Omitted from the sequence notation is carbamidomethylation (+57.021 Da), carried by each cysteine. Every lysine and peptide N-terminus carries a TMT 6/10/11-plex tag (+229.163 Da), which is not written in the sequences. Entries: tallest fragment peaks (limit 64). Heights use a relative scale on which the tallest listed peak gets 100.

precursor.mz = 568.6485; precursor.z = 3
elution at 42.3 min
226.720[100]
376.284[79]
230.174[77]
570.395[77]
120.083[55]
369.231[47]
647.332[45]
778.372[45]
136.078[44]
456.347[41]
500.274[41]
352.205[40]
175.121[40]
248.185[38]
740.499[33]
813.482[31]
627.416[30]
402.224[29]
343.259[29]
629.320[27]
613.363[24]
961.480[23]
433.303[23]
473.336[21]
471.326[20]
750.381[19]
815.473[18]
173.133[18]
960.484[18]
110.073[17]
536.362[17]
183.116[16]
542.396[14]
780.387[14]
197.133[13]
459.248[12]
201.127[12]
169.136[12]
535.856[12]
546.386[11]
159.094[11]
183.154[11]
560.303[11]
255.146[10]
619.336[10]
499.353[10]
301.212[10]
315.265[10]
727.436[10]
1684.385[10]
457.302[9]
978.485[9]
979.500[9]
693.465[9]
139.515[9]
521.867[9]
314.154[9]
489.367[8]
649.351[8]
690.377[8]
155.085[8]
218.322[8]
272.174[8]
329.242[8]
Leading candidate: GN(deam)GTSMISLIMPPR, 0.98
PTMs: deamidation on N2
Chemical formula: C70[13C]4H127N18[15N]O22S2
Monoisotopic mass: 1702.8949 Da
Bonds covered: 12 of 13
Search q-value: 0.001
Neutral mass: 1702.924 Da
Fragment ions:
175.12: y1
230.17: tag ion
255.15: y2-NH3
272.17: y2
352.21: y3-NH3
369.23: y3
402.22: b2
459.25: b3
500.27: y4
560.30: b4
613.36: y5
619.34: a5
629.32: b5-H2O
647.33: b5
750.38: a6
778.37: b6
813.48: y7
960.48: b8-H2O
961.48: b8-NH3
978.49: b8
979.50: b8+i

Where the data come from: The biological material was derived from Arabidopsis thaliana. Conditions of this sample: material: whole seedlings. The digest was prepared with trypsin. Instrument: Q Exactive (fragmentation by HCD).